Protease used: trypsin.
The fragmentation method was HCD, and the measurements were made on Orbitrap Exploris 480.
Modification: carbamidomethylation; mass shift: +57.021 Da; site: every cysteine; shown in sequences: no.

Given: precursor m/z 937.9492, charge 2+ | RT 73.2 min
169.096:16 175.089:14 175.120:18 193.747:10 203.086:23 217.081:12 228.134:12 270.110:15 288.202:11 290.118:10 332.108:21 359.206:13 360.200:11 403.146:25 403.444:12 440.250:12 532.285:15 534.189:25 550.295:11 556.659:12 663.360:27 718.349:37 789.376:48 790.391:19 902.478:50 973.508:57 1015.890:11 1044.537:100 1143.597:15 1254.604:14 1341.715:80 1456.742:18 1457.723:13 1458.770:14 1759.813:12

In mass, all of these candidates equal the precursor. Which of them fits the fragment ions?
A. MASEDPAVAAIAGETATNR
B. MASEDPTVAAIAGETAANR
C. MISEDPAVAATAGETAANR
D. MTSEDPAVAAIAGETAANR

MASEDPTVAAIAGETAANR (B). Matching the b and y ions to the spectrum gives 6 for A, 12 for B, 5 for C and 9 for D.

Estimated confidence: 0.99
Labelled peaks: 175.12 y1, 360.20 y3, 532.29 y5, 718.35 y7, 902.48 y9, 973.51 y10, 1044.54 y11, 1341.72 y14, 1456.74 y15, 203.09 b2, 290.12 b3, 534.19 b5, 175.09 a2, 217.08 int(SE), 332.11 int(SED), 403.15 int(ASED), 440.25 int(PTVAA)